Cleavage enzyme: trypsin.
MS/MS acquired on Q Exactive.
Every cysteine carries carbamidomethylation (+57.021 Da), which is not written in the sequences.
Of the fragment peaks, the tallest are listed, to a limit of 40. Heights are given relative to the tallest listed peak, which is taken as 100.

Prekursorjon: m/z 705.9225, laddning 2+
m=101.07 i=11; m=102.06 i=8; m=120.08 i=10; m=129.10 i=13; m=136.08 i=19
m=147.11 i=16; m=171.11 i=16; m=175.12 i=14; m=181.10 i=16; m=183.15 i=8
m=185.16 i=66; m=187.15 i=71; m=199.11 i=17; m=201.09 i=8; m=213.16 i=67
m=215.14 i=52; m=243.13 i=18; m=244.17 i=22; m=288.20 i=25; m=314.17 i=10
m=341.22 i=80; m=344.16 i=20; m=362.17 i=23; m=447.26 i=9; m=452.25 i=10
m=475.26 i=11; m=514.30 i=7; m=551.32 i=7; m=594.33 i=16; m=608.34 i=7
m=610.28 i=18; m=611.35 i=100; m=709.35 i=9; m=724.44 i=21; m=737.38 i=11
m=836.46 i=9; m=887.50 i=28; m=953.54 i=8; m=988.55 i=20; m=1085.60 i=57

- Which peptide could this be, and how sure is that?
  1. VILPTYLPPELR (confidence 99%)

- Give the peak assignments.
  102.06 → imm. E
136.08 → imm. Y
171.11 → internal-PT-28
175.12 → y1
181.10 → internal-PT-18
185.16 → a2
199.11 → internal-PT
213.16 → b2
215.14 → internal-EL-28
243.13 → internal-EL
288.20 → y2
344.16 → internal-PTY-18
362.17 → internal-PTY
475.26 → internal-LPTY
514.30 → y4
594.33 → y5-17
611.35 → y5
724.44 → y6
887.50 → y7
988.55 → y8
1085.60 → y9

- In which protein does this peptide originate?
  Small ribosomal subunit protein mS27 (mrp13, Q7RYW7), residues 65 to 76.

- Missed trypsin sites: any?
  The peptide contains none.

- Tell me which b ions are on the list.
  b2.

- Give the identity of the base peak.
  That peak, m/z 611.35, is y5: the last 5 residues (PPELR), charge 1+.